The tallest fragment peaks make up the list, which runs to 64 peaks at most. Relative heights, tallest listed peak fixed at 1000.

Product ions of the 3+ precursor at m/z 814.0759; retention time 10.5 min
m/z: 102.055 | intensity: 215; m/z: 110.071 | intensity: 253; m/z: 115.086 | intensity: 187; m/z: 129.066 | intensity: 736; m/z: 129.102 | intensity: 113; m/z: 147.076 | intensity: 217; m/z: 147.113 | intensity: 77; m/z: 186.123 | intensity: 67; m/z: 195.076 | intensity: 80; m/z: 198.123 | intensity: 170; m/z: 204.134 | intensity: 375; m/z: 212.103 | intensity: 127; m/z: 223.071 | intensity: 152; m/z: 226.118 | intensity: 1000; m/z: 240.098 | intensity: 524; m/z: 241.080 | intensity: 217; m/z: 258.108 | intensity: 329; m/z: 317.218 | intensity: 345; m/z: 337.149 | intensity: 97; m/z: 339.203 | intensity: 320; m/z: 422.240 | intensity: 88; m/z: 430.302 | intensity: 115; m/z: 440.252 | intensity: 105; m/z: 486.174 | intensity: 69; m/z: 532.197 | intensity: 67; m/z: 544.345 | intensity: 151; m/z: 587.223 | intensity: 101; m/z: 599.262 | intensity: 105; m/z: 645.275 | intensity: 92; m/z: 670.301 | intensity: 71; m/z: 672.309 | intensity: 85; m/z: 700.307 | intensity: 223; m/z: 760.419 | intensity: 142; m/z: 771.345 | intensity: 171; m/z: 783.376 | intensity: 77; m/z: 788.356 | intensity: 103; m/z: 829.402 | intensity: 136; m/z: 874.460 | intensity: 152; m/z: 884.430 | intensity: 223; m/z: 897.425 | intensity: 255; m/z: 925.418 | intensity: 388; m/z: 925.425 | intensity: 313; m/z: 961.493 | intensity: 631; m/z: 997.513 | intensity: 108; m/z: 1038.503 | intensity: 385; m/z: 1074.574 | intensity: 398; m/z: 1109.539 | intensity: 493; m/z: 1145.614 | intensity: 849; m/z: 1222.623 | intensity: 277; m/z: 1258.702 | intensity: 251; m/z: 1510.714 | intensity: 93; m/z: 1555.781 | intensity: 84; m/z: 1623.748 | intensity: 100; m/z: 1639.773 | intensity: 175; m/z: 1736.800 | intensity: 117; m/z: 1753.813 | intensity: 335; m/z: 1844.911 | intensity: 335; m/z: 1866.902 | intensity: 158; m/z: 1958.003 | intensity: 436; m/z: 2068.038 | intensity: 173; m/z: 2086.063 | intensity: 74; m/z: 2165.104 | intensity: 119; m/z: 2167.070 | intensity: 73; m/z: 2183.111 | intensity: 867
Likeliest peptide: EQPQLTSTC(cam)HIAISNSENLLGK [almost certain]
PTMs: carbamidomethylation on C9
Chemical formula: C102H170N30O37S
Matched intensity: 59%
Annotated peaks:
m/z: 102.055 | intensity: 215 | label: a1; m/z: 110.071 | intensity: 253 | label: imm H; m/z: 115.086 | intensity: 187 | label: ?; m/z: 129.066 | intensity: 736 | label: ?; m/z: 129.102 | intensity: 113 | label: y1-H2O; m/z: 147.076 | intensity: 217 | label: ?; m/z: 147.113 | intensity: 77 | label: y1; m/z: 186.123 | intensity: 67 | label: y2-H2O; m/z: 195.076 | intensity: 80 | label: ?; m/z: 198.123 | intensity: 170 | label: internal QP-CO; m/z: 204.134 | intensity: 375 | label: y2; m/z: 212.103 | intensity: 127 | label: ?; m/z: 223.071 | intensity: 152 | label: ?; m/z: 226.118 | intensity: 1000 | label: internal QP; m/z: 240.098 | intensity: 524 | label: b2-H2O; m/z: 241.080 | intensity: 217 | label: b2-NH3; m/z: 258.108 | intensity: 329 | label: b2; m/z: 317.218 | intensity: 345 | label: y3; m/z: 337.149 | intensity: 97 | label: b3-H2O; m/z: 339.203 | intensity: 320 | label: internal PQL; m/z: 422.240 | intensity: 88 | label: ?; m/z: 430.302 | intensity: 115 | label: y4; m/z: 440.252 | intensity: 105 | label: internal PQLT; m/z: 486.174 | intensity: 69 | label: internal STC(cam)H; m/z: 532.197 | intensity: 67 | label: ?; m/z: 544.345 | intensity: 151 | label: y5; m/z: 587.223 | intensity: 101 | label: ?; m/z: 599.262 | intensity: 105 | label: ?; m/z: 645.275 | intensity: 92 | label: ?; m/z: 670.301 | intensity: 71 | label: ?; m/z: 672.309 | intensity: 85 | label: ?; m/z: 700.307 | intensity: 223 | label: ?; m/z: 760.419 | intensity: 142 | label: y7; m/z: 771.345 | intensity: 171 | label: ?; m/z: 783.376 | intensity: 77 | label: ?; m/z: 788.356 | intensity: 103 | label: ?; m/z: 829.402 | intensity: 136 | label: ?; m/z: 874.460 | intensity: 152 | label: y8; m/z: 884.430 | intensity: 223 | label: ?; m/z: 897.425 | intensity: 255 | label: ?; m/z: 925.418 | intensity: 388 | label: ?; m/z: 925.425 | intensity: 313 | label: ?; m/z: 961.493 | intensity: 631 | label: y9; m/z: 997.513 | intensity: 108 | label: ?; m/z: 1038.503 | intensity: 385 | label: ?; m/z: 1074.574 | intensity: 398 | label: y10; m/z: 1109.539 | intensity: 493 | label: ?; m/z: 1145.614 | intensity: 849 | label: y11; m/z: 1222.623 | intensity: 277 | label: ?; m/z: 1258.702 | intensity: 251 | label: y12; m/z: 1510.714 | intensity: 93 | label: ?; m/z: 1555.781 | intensity: 84 | label: y14; m/z: 1623.748 | intensity: 100 | label: ?; m/z: 1639.773 | intensity: 175 | label: ?; m/z: 1736.800 | intensity: 117 | label: ?; m/z: 1753.813 | intensity: 335 | label: ?; m/z: 1844.911 | intensity: 335 | label: y17; m/z: 1866.902 | intensity: 158 | label: ?; m/z: 1958.003 | intensity: 436 | label: y18; m/z: 2068.038 | intensity: 173 | label: y19-H2O; m/z: 2086.063 | intensity: 74 | label: y19; m/z: 2165.104 | intensity: 119 | label: y20-H2O; m/z: 2167.070 | intensity: 73 | label: ?; m/z: 2183.111 | intensity: 867 | label: y20

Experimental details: Conditions of this sample: material: cells. Peptides were produced with trypsin as the protease. Acquisition was done on Orbitrap Fusion Lumos.